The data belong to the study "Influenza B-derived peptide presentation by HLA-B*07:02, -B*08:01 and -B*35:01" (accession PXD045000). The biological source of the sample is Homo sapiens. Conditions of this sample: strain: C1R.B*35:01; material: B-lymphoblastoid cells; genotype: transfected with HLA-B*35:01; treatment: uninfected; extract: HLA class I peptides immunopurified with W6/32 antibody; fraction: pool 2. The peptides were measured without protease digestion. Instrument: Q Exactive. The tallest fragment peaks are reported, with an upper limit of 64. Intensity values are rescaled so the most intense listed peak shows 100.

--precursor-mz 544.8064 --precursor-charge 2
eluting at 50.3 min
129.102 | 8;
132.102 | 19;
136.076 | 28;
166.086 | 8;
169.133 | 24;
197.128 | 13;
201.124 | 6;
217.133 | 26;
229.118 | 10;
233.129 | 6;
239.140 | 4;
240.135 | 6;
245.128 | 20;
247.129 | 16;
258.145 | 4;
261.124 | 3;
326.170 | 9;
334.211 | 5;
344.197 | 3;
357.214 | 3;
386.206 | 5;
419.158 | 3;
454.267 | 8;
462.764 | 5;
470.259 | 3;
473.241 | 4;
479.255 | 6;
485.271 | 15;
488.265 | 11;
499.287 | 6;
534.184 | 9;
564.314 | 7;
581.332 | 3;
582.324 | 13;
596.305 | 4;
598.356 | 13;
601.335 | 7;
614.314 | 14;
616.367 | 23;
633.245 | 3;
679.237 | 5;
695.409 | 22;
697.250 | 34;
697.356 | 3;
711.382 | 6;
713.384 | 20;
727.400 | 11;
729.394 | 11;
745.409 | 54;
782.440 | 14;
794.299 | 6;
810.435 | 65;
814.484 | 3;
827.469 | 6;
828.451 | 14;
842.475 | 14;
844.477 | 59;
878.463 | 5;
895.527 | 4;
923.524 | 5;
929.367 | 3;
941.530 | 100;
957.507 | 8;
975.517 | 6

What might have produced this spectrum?
FPVEKQLDL, probability 99%

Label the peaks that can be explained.
132.102 -> y1, 247.129 -> y2, 616.367 -> y5, 745.409 -> y6, 844.477 -> y7, 941.530 -> y8, 245.128 -> b2, 344.197 -> b3, 473.241 -> b4, 601.335 -> b5, 729.394 -> b6, 842.475 -> b7, 957.507 -> b8, 479.255 -> b8(2+), 229.118 -> y2-H2O, 470.259 -> y4-H2O, 598.356 -> y5-H2O, 727.400 -> y6-H2O, 923.524 -> y8-H2O, 711.382 -> b6-H2O, 217.133 -> a2, 814.484 -> a7, 169.133 -> int PV-CO, 197.128 -> int PV, 240.135 -> int EK-H2O, 258.145 -> int EK, 326.170 -> int PVE, 357.214 -> int VEK, 386.206 -> int EKQ, 454.267 -> int PVEK, 485.271 -> int VEKQ, 499.287 -> int EKQL, 582.324 -> int PVEKQ, 695.409 -> int PVEKQL

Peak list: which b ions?
b2, b3, b4, b5, b6, b7 and b8.

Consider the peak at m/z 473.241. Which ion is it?
The peak at m/z 473.241 is b4: the first 4 residues (FPVE), charge 1+.

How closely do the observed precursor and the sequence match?
The calculated m/z equals 544.8030; accordingly, the error equals +6.3 ppm.

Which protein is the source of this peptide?
Programmed cell death 1 ligand 1 (CD274, Q9NZQ7), residues 42 to 50.